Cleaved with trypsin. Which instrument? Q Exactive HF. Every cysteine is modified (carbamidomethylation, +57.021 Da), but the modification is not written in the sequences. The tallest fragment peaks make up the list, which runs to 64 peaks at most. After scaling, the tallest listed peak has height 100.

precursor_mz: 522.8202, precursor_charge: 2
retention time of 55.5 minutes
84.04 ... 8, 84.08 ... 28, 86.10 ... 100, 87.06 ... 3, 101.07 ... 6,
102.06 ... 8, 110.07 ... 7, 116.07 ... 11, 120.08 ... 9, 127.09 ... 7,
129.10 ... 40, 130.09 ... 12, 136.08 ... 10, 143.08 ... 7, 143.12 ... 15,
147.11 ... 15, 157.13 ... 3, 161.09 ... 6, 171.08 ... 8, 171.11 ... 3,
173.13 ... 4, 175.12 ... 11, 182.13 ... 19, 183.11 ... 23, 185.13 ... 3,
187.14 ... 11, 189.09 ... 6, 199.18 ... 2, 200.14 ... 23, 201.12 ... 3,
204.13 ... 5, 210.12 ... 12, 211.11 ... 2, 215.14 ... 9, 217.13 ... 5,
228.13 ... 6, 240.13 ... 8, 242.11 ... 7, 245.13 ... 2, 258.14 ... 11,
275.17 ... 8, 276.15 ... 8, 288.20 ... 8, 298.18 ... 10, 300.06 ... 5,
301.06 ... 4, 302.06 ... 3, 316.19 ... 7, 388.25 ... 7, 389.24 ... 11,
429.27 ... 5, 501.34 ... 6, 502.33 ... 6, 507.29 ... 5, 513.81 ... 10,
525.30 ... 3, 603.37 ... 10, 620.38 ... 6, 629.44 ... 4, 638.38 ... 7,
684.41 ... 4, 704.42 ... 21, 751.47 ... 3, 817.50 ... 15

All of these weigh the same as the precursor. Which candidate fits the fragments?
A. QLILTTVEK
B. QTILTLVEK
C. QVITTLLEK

Selected: C, QVITTLLEK.

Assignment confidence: 0.99
Ions assigned: {"y1": 147.11, "y2": 276.15, "y3": 389.24, "y4": 502.33, "y5": 603.37, "y6": 704.42, "y7": 817.50, "b2": 228.13, "y1-H2O": 129.10, "y1-NH3": 130.09, "y2-H2O": 258.14, "b2-H2O": 210.12, "b2-NH3": 211.11, "b5-H2O": 525.30, "b6-H2O": 638.38, "b7-H2O": 751.47, "a1": 101.07, "a2": 200.14, "p-H2O++": 513.81, "internal-IT-CO": 187.14, "internal-IT": 215.14, "internal-ITT-H2O": 298.18, "internal-ITT": 316.19, "internal-ITTL": 429.27, "E-H2O immonium": 84.04, "K-NH3 immonium": 84.08, "L/I immonium": 86.10, "E immonium": 102.06}